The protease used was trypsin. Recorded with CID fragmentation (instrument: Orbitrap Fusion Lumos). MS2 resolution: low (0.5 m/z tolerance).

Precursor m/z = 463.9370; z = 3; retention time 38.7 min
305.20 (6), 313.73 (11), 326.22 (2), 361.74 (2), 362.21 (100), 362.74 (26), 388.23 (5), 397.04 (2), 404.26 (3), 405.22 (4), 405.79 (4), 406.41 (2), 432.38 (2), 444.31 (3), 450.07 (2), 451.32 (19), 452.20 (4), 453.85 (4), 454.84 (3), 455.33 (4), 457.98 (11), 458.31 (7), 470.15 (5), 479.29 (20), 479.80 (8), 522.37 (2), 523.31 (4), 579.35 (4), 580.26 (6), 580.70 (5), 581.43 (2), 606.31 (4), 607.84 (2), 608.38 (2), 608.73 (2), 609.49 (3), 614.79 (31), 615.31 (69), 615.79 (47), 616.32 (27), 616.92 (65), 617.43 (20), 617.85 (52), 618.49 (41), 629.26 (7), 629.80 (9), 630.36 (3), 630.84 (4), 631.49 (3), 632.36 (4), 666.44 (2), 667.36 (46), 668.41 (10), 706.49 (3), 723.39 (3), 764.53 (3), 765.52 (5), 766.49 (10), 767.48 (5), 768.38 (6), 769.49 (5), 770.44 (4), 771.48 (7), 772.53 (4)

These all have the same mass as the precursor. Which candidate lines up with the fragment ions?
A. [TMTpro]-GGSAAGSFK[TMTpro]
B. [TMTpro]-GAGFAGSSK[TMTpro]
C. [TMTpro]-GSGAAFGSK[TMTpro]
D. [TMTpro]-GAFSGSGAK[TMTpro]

Selected: D, [TMTpro]-GAFSGSGAK[TMTpro]. Totals of matched b and y ions: 2 for A, 4 for B, 2 for C and 10 for D.

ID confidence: very strong
Matched peaks:
451.32  y1
522.37  y2
579.35  y3
666.44  y4
723.39  y5
479.29  y7^2
580.26  b3
667.36  b4
362.21  b1 or y5^2
457.98  p-H2O^3
452.20  y1 M+1
668.41  b4 M+1